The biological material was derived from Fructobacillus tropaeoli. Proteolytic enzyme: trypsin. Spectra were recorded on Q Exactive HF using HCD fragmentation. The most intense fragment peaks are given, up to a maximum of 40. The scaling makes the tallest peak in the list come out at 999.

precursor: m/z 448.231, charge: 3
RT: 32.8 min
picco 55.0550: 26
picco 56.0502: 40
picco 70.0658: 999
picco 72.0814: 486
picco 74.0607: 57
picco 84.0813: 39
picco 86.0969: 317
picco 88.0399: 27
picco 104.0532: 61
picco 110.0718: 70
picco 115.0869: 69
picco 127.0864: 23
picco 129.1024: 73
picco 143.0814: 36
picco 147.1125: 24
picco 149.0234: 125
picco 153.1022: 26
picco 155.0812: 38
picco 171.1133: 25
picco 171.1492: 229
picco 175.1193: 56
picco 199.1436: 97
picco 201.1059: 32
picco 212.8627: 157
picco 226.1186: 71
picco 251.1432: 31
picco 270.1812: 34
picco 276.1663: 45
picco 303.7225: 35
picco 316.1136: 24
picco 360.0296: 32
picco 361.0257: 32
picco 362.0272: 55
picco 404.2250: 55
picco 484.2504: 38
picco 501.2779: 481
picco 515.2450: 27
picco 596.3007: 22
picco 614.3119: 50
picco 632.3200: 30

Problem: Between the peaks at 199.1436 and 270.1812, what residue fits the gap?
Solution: With a residue mass of 71.0371, alanine (A) matches the gap of 71.0376.

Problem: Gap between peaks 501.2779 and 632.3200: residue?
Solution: The interval measures 131.0421 and matches methionine (M), residue mass 131.0405.

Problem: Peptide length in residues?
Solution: 13 residues.

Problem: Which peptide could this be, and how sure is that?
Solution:
- VVAATDGPMPQTR - very high

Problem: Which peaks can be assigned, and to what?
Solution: [(175.1193, "y1 +R"), (276.1663, "y2 +T"), (404.2250, "y3 +Q"), (501.2779, "y4 +P"), (251.1432, "y4 2+"), (632.3200, "y5 +M"), (199.1436, "b2 +VV"), (270.1812, "b3 +A"), (614.3119, "b7"), (484.2504, "y4-NH3"), (596.3007, "b7-H2O"), (171.1492, "a2"), (115.0869, "AA-CO internal"), (127.0864, "GP-CO internal"), (143.0814, "AA internal"), (155.0812, "GP internal"), (171.1133, "VA internal"), (226.1186, "PQ internal"), (70.0658, "immonium P"), (72.0814, "immonium V"), (74.0607, "immonium T"), (88.0399, "immonium D"), (104.0532, "immonium M")]

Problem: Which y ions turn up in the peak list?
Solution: y1, y2, y3, y4 and y5.

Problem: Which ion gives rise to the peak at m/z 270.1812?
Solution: That peak, m/z 270.1812, is b3: the first 3 residues (VVA), charge 1+.

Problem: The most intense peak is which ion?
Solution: At m/z 70.0658 the ion is immonium P, which denotes the immonium ion of proline.

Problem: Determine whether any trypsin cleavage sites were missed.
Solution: The peptide contains none.